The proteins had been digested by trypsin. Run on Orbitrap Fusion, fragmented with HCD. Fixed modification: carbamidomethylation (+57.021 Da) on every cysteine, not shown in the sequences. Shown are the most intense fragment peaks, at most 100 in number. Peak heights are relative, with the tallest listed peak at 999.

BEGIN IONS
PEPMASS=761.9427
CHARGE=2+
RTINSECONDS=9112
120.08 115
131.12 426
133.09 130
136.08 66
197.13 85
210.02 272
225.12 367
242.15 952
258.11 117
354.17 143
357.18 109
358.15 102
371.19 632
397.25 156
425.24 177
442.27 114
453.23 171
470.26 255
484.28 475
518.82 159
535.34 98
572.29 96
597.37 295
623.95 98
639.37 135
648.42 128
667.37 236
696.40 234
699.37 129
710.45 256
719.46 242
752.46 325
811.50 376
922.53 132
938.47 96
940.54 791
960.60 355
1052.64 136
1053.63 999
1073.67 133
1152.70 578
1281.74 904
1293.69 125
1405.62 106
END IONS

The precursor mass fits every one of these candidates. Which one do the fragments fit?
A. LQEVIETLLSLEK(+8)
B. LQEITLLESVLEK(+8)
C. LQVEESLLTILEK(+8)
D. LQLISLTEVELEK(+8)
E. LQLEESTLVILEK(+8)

The answer is A.

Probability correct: 99%
Assigned peaks: 225.12 is b2-NH3, 242.15 is b2, 258.11 is QE internal, 354.17 is b3-NH3, 357.18 is QEV internal, 371.19 is b3, 397.25 is y3, 442.27 is a4, 453.23 is b4-NH3, 470.26 is b4, 484.28 is y4, 597.37 is y5, 696.40 is y12-H2O²⁺, 710.45 is y6, 811.50 is y7, 922.53 is y8-H2O, 940.54 is y8, 1053.63 is y9, 1152.70 is y10, 1281.74 is y11